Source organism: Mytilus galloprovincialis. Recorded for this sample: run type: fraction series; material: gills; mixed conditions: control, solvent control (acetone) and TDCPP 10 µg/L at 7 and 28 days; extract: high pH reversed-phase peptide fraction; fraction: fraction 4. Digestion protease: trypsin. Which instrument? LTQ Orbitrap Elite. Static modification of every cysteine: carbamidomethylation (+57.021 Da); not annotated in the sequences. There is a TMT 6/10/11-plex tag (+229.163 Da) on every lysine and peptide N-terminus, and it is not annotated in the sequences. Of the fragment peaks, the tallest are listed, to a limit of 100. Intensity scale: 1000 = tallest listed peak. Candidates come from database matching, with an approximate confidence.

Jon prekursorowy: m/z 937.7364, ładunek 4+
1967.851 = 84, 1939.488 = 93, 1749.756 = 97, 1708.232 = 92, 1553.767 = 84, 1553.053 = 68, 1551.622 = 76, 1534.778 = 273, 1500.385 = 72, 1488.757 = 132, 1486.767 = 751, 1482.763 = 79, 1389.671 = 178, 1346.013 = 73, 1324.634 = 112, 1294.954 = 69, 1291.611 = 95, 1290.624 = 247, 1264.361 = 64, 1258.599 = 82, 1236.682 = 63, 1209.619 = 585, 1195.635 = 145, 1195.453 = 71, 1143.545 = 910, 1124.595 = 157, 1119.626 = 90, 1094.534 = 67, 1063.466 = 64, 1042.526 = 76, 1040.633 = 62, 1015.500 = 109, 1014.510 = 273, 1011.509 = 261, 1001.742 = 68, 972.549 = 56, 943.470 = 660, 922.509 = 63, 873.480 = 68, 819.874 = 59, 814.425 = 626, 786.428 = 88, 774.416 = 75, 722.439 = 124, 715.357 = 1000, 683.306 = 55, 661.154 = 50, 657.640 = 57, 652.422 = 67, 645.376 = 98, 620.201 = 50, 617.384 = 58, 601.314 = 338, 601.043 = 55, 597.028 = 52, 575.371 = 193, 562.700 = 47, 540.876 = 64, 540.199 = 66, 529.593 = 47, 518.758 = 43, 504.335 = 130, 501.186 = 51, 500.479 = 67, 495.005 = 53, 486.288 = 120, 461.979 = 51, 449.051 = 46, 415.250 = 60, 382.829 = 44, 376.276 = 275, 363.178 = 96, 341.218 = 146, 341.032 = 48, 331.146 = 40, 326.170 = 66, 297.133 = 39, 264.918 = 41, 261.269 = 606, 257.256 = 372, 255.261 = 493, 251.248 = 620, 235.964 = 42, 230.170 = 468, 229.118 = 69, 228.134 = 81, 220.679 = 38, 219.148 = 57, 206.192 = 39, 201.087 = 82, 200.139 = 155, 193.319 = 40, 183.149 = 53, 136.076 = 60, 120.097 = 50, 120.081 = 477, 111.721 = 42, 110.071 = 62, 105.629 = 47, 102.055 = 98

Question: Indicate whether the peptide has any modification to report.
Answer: No modifications to list.

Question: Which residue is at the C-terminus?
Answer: Lysine, K.

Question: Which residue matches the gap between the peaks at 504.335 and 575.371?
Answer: Subtraction gives 71.036, which matches the residue mass of alanine (A) (71.037).

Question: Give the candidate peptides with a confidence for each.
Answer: ANADNVEAEFVVESAEKPGHAICEFAQK
Confidence in the match: 99%

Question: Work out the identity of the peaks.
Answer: 376.276 is y1 | 504.335 is y2 | 575.371 is y3 | 722.439 is y4 | 1011.509 is y6 | 1124.595 is y7 | 1195.635 is y8 | 1486.767 is y11 | 922.509 is y12++ | 415.250 is b2 | 486.288 is b3 | 601.314 is b4 | 715.357 is b5 | 814.425 is b6 | 943.470 is b7 | 1014.510 is b8 | 1143.545 is b9 | 1290.624 is b10 | 1389.671 is b11 | 1488.757 is b12 | 786.428 is a6 | 201.087 is internal-EA | 229.118 is internal-VE | 363.178 is internal-PGHA | 645.376 is internal-SAEK | 102.055 is Imm-E | 110.071 is Imm-H | 120.081 is Imm-F | 230.170 is whole tag

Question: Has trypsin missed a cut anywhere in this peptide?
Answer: It has none.